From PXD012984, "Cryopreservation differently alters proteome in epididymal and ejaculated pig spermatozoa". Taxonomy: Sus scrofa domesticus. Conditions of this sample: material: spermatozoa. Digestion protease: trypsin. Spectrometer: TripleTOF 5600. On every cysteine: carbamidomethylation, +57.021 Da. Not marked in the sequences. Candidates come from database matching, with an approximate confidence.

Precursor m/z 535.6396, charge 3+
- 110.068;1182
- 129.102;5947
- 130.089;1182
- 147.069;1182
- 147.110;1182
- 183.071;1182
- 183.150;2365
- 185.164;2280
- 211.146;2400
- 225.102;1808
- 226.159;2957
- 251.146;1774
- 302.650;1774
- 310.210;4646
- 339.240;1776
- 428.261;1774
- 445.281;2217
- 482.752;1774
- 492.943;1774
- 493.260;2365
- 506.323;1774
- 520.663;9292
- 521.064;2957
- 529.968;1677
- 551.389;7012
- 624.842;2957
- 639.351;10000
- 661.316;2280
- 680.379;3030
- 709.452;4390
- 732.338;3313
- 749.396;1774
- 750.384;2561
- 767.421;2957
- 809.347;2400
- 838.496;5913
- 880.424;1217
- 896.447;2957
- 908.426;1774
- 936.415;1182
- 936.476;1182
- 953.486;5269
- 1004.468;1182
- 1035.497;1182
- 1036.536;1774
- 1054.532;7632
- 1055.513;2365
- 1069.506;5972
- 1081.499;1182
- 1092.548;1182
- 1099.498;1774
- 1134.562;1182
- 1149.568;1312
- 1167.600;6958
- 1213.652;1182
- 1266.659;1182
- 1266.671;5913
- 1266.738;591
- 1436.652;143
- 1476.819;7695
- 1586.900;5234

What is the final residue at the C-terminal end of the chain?
Lysine, written K.

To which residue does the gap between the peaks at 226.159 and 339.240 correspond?
That is a gap of 113.081, so it matches leucine or isoleucine (L/I) (residue mass 113.084).

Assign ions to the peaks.
147.110: y1; 445.281: y4; 639.351: y6; 767.421: y7; 896.447: y8; 953.486: y9; 1054.532: y10; 1167.600: y11; 1266.671: y12; 1476.819: y14; 492.943: y14³⁺; 226.159: b2; 339.240: b3; 551.389: b5; 709.452: b7; 838.496: b8; 680.379: b13²⁺; 129.102: y1-H2O; 750.384: y7-NH3; 1036.536: y10-H2O; 624.842: y12-H2O²⁺; 211.146: b4-NH3²⁺; 529.968: precursor-NH3³⁺; 310.210: PIV internal

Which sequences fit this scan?
KPIVLTGEQGHQAVK
Posterior probability: 0.99